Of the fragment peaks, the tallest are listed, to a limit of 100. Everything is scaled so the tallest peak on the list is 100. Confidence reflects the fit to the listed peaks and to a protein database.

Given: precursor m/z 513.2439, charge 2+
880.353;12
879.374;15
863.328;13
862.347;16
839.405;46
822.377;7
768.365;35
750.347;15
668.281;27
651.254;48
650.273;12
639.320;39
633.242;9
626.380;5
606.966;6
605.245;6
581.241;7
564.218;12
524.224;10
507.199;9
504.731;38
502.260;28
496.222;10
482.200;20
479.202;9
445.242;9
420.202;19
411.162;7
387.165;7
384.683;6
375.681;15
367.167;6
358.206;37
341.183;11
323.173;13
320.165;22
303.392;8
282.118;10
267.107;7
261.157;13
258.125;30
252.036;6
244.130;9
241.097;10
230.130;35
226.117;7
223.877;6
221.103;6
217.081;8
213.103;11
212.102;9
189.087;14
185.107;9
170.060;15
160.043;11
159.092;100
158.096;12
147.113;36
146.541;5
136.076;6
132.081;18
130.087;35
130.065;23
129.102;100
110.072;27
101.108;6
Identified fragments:
ion	m/z
y1	147.11
y2	261.16
y3	358.21
y4	445.24
y5	502.26
y6	639.32
y6^2	320.17
y7	768.37
y7^2	384.68
y8	839.41
y8^2	420.20
b2	258.13
b3	387.17
b4	524.22
b5	581.24
b6	668.28
b8	879.37
y1-H2O	129.10
y1-NH3	130.09
y2-NH3	244.13
y3-NH3	341.18
y7-H2O	750.35
y7-H2O^2	375.68
y8-NH3	822.38
b5-H2O^2	282.12
b6-H2O	650.27
b8-NH3	862.35
a2	230.13
precursor-NH3^2	504.73
internal-PN	212.10
internal-EH	267.11
internal-EHGS	411.16
immonium K	101.11
immonium H	110.07
immonium W	159.09
First choice: WAEHGSPNK
P(correct): 0.99
Other candidates: none close
Modified residues: none | Formula: C45H64N14O14 | Mass error: +0.6 ppm | Explained intensity: 71% | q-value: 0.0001 | Residues whose order the peaks leave open: none

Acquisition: Peptides were produced with trypsin as the protease. The mass spectrometer used was Q Exactive, with HCD as the fragmentation method.